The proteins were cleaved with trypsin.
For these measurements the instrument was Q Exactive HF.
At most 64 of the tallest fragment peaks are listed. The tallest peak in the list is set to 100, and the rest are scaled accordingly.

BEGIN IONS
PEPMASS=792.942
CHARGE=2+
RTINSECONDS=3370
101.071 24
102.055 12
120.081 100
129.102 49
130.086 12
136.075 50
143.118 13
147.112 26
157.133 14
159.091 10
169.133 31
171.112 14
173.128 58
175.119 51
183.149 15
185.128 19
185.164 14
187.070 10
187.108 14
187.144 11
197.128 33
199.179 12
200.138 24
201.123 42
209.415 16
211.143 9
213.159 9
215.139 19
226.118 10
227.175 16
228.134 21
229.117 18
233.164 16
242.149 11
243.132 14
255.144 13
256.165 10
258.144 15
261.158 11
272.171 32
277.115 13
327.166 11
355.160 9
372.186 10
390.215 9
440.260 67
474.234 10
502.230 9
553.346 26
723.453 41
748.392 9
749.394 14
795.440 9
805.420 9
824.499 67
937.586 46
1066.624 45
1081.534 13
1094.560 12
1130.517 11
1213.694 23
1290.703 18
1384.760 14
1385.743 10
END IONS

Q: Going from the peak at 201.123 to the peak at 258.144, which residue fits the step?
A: The match is glycine (G): gap 57.021, residue mass 57.021.

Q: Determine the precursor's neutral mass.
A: Take the m/z, subtract 1.00728, multiply what remains by 2, and you get 1583.869 Da.

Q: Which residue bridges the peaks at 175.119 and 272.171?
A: The step is 97.052; proline (P) has residue mass 97.053 and matches it.

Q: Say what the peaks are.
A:
175.119 → y1 +R
272.171 → y2 +P
440.260 → y4 +PA
553.346 → y5 +L
723.453 → y7 +GL
824.499 → y8 +T
937.586 → y9 +L
1066.624 → y10 +E
1213.694 → y11 +F
1384.760 → y13 +GN
201.123 → b2 +SL
258.144 → b3 +G
372.186 → b4 +N
255.144 → y2-NH3
355.160 → b4-NH3
502.230 → b5-NH3
173.128 → a2
143.118 → LG-CO internal
171.112 → LG internal
183.149 → LP-CO internal
187.144 → LT-CO internal
197.128 → LT-H2O internal
199.179 → LL-CO internal
211.143 → LP internal
215.139 → LT internal
227.175 → LL internal
243.132 → EL internal
102.055 → imm E
120.081 → imm F

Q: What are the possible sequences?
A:
#1 SLGNFELTGLLPAPR, 0.99

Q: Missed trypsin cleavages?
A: Count: 0.

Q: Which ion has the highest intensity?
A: The ion observed at m/z 120.081 is imm F. It represents the immonium ion of phenylalanine.